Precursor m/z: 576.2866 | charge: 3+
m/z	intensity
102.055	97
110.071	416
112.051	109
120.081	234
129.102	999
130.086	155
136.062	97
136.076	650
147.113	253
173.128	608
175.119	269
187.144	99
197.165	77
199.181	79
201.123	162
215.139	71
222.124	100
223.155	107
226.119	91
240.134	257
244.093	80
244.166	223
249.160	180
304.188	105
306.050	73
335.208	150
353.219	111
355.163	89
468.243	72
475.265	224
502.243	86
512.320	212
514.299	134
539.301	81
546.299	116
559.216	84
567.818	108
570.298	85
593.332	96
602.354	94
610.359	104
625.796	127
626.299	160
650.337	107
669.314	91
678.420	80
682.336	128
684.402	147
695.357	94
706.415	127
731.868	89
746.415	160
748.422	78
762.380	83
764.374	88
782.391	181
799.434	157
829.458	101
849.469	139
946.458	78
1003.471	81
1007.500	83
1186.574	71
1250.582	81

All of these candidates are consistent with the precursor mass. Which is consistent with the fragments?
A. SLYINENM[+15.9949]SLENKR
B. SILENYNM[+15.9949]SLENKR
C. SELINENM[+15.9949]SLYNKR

A, SLYINENM[+15.9949]SLENKR.

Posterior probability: 99%
Fragment annotation:
102.06	imm(E)
136.08	imm(Y)
173.13	a2
175.12	y1
201.12	b2
546.30	y4
625.80	y10++
626.30	y10++ iso1
650.34	y11-CH4SO++
682.34	y11++
746.42	y6
829.46	y7-CH4SO
1007.50	y8
1186.57	y10-CH4SO
1250.58	y10